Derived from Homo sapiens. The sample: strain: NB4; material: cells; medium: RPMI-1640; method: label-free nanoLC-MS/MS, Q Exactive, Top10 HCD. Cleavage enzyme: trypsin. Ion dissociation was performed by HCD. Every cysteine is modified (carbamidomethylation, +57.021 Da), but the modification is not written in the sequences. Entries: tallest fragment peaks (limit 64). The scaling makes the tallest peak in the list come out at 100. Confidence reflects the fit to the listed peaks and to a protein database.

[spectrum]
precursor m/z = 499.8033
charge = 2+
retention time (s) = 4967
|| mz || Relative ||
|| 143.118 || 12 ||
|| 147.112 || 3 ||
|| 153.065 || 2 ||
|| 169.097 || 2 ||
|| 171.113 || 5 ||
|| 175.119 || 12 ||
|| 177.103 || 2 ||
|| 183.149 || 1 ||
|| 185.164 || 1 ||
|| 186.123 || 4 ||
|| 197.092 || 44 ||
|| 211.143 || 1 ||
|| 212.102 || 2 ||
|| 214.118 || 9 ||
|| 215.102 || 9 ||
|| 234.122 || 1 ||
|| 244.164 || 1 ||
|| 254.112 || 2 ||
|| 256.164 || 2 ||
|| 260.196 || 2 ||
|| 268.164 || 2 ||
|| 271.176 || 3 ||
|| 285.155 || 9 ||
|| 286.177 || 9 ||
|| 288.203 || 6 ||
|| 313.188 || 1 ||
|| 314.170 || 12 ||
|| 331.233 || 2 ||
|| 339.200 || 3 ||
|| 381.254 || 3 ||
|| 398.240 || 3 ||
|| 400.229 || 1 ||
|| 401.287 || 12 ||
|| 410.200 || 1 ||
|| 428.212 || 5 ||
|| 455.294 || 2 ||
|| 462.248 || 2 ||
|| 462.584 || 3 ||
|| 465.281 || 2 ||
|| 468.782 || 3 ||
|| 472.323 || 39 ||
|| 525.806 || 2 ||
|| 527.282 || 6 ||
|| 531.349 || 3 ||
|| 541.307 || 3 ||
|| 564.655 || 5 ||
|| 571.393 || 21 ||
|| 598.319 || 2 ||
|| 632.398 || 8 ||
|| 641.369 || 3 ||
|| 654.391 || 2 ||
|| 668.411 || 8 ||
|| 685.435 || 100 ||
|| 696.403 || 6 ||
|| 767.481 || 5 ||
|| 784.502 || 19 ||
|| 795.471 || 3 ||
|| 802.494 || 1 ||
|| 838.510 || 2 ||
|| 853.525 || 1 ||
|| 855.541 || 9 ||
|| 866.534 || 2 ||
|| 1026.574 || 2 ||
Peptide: [Acetyl]-TAVNVALIR
Estimated probability: 99%
Modifications: acetylation on the N-terminus; Elemental formula: C44H79N13O13; Theoretical neutral mass: 997.5920 Da; Mass error: +0.0 ppm; Cleavages seen: 8 of 8; From protein: Muscleblind-like protein 3 (MBNL3, Q9NUK0); Organism: Homo sapiens
Matched peaks:
| m/z | ion |
|---|---|
| 685.435 | y6 |
| 197.092 | b2-H2O |
| 472.323 | y4 |
| 571.393 | y5 |
| 784.502 | y7 |
| 401.287 | y3 |
| 143.118 | int(AV-CO) |
| 314.170 | b3 |
| 175.119 | y1 |
| 286.177 | a3 |
| 855.541 | y8 |
| 215.102 | b2 |
| 214.118 | int(VN) |
| 285.155 | int(AVN) |
| 668.411 | y6-NH3 |
| 527.282 | b5 |
| 288.203 | y2 |
| 428.212 | b4 |
| 767.481 | y7-NH3 |
| 171.113 | int(AV) |
| 186.123 | int(VN-CO) |
| 398.240 | int(NVAL) |
| 271.176 | y2-NH3 |
| 598.319 | b6 |
| 838.510 | y8-NH3 |
| 455.294 | y4-NH3 |
| 410.200 | b4-H2O |
| 313.188 | int(VNV) |